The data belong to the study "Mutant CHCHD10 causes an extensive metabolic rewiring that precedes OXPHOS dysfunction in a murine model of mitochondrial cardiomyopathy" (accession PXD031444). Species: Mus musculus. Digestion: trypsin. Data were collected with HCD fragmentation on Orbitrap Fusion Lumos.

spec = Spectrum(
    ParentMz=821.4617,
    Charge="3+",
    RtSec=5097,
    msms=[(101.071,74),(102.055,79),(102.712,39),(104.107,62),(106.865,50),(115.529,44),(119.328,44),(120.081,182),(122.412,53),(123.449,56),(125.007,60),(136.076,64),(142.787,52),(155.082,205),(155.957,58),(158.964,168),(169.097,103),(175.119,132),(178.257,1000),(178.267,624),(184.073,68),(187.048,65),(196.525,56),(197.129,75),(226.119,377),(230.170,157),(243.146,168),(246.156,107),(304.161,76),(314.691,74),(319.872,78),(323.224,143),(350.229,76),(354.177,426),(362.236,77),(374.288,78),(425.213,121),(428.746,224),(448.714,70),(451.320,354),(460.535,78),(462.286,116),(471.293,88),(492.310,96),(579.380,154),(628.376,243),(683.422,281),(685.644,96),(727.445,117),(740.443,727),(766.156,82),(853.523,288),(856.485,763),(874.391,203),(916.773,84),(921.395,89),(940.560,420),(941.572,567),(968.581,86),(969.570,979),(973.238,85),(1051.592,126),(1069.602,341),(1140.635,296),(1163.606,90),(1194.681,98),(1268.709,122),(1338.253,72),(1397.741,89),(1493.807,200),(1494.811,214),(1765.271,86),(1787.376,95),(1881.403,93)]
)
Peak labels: 175.119 y1 +R | 246.156 y2 +A | 683.422 y6 | 740.443 y7 +G | 853.523 y8 +L | 940.560 y9 +S | 1069.602 y10 +E | 1140.635 y11 +A | 1268.709 y12 +Q | 1493.807 y15 +PGA | 362.236 b1 +[TMTpro]-G | 628.376 b3 +IH[Oxidation] | 314.691 b3 2+ | 727.445 b4 +V | 856.485 b5 +E | 428.746 b5 2+ | 969.570 b6 +I | 1194.681 b9 +PGA | 1051.592 y10-H2O | 941.572 a6 | 155.082 PG internal | 226.119 PGA internal | 354.177 PGAQ internal | 425.213 PGAQA internal | 101.071 immonium Q | 102.055 immonium E | 1494.811 y15 isotope
Hits:
- [TMTpro]-GIH[Oxidation]VEIPGAQAESLGPLQVAR | moderate, 75%
- another sequence or form | very weak, 25%